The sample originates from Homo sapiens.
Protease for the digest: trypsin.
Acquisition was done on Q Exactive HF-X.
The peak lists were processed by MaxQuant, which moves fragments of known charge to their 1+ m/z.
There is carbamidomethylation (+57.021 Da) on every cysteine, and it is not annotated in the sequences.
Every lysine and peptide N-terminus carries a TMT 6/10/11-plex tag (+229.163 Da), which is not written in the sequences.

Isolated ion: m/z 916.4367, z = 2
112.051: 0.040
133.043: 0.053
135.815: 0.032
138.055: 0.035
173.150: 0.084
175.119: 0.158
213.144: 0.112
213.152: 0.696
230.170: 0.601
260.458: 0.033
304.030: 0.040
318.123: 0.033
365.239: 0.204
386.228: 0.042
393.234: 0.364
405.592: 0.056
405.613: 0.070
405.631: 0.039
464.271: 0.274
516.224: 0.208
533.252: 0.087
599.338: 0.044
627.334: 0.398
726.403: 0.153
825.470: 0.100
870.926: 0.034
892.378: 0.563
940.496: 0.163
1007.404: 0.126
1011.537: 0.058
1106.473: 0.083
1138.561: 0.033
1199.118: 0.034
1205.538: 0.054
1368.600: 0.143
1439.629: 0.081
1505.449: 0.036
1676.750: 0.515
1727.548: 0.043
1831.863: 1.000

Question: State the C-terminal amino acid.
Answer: Residue: arginine (R).

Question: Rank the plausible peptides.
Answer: YAYVVDACQPTCR, probability 99%

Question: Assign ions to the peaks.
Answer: 175.119 = y1 | 533.252 = y4 | 892.378 = y7 | 1007.404 = y8 | 1106.473 = y9 | 1205.538 = y10 | 1368.600 = y11 | 1439.629 = y12 | 393.234 = b1 | 464.271 = b2 | 627.334 = b3 | 726.403 = b4 | 825.470 = b5 | 940.496 = b6 | 1011.537 = b7 | 318.123 = y2-NH3 | 516.224 = y4-NH3 | 365.239 = a1 | 599.338 = a3 | 1831.863 = prec | 133.043 = immonium C(cam) | 230.170 = whole tag